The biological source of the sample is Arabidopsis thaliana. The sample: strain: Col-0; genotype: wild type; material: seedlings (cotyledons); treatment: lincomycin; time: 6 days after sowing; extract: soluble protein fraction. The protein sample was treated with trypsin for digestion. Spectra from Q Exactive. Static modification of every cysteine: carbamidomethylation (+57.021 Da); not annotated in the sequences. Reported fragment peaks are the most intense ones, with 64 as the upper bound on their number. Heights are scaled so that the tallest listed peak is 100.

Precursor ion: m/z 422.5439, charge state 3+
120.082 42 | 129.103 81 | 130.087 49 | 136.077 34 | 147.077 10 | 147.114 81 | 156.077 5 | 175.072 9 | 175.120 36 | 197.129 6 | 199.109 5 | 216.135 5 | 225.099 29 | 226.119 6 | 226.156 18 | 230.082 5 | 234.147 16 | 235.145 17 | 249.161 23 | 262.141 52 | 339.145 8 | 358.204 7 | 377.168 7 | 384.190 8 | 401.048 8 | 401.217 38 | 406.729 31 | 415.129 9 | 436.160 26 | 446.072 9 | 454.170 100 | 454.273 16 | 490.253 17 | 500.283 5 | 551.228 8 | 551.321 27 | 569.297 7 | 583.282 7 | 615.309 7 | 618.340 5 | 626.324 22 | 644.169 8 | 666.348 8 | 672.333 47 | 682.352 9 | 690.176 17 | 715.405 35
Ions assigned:
mz,ion
147.114,y1
262.141,y2
377.168,y3
490.253,y4
618.340,y5
715.405,y6
358.204,y6^2+
406.729,y7^2+
225.099,b2
339.145,b3
454.170,b4
551.228,b5
129.103,y1-18
130.087,y1-17
436.160,b4-18
226.156,int(PK)
551.321,int(PPKLD)
569.297,int(PKLDD)
666.348,int(PPKLDD)
Shortlist:
1) HSNDPPKLDDK, 0.99
Precursor mass error: +4.0 ppm; Explained intensity: 58%; Cleavages seen: 9 of 10; Protein match: Indole-3-acetic acid-amido synthetase GH3.17 (GH3.17, Q9FZ87); Organism: Arabidopsis thaliana; Neutral mass: 1264.610 Da; Order not fixed by the main ion series: H1-S2